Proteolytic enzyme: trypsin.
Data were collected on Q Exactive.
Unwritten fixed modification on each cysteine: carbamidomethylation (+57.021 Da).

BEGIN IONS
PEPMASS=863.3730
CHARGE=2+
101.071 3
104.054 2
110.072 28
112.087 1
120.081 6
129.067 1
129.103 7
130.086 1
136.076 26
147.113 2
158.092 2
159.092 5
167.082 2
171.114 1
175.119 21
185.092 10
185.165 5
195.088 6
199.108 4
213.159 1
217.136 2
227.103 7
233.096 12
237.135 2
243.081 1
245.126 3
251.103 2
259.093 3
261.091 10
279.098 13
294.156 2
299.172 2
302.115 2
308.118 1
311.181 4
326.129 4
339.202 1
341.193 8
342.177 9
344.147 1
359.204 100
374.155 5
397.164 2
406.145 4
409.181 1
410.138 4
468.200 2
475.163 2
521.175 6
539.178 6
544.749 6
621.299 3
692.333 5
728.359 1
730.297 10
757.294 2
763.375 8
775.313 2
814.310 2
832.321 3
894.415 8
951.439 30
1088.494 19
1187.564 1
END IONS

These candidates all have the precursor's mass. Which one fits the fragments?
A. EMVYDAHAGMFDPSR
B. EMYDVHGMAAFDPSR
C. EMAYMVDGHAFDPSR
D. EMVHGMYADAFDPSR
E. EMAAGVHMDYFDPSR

Choice B (EMYDVHGMAAFDPSR). Matched b and y ions per candidate: 6 for A, 14 for B, 5 for C, 5 for D and 4 for E.

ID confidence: 99%
Matched peaks: 359.204 -> y3 | 951.439 -> y9 | 110.072 -> immonium H | 136.076 -> immonium Y | 175.119 -> y1 | 1088.494 -> y10 | 279.098 -> internal YD | 233.096 -> a2 | 261.091 -> b2 | 185.092 -> internal PS | 342.177 -> y3-NH3 | 763.375 -> y7 | 341.193 -> y3-H2O | 894.415 -> y8 | 544.749 -> y10++ | 521.175 -> b4-H2O | 120.081 -> immonium F | 195.088 -> internal HG | 539.178 -> b4 | 692.333 -> y6 | 410.138 -> internal MYD | 326.129 -> internal HGM | 406.145 -> b3-H2O | 621.299 -> y5 | 245.126 -> y2-NH3 | 832.321 -> b7 | 167.082 -> internal PS-H2O | 237.135 -> internal VH | 757.294 -> b6-H2O | 814.310 -> b7-H2O | 294.156 -> internal VHG | 397.164 -> internal HGMA | 104.054 -> immonium M | 251.103 -> internal YD-CO | 158.092 -> y1-NH3 | 775.313 -> b6 | 112.087 -> immonium R-NH3 | 409.181 -> internal DVHG | 1187.564 -> y11 | 243.081 -> b2-H2O